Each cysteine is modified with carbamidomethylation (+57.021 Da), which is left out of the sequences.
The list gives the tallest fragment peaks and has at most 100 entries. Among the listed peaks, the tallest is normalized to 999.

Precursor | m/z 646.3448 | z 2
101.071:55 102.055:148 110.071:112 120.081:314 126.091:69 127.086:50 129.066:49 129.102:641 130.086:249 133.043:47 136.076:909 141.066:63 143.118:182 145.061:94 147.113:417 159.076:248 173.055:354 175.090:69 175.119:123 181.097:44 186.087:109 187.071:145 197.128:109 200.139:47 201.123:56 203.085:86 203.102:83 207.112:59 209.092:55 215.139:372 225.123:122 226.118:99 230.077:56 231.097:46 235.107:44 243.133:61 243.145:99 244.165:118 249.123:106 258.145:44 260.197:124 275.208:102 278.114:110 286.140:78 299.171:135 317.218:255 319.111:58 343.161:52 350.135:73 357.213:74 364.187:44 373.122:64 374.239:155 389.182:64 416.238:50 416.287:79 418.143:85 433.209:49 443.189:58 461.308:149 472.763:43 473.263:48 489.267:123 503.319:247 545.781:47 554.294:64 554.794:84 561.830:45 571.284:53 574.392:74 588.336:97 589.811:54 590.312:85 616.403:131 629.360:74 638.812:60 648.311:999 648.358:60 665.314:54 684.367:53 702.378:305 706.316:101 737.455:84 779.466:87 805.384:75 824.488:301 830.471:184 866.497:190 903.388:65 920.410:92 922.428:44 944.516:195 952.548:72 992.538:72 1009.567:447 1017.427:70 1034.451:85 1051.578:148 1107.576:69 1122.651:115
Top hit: YALNLN(+0.98)LN(+0.98)NLK, likely, 80%; else YALN(+0.98)LNLN(+0.98)NLK, long shot, 5%
The peaks do not settle the modification site.
Peak assignments (best match): y1 (147.11), y2 (260.20), y3 (374.24), y4 (489.27), b2 (235.11), y1-H2O (129.10), y1-NH3 (130.09), y3-NH3 (357.21), a2 (207.11), Imm-Y (136.08)

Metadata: Species of origin: Borreliella burgdorferi. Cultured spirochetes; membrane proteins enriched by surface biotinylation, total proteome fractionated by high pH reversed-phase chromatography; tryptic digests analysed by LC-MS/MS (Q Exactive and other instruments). Sample details: run type: fraction series; strain: B31-5A4; extract: total proteome, high pH reversed-phase fractionation; fraction: fraction 2.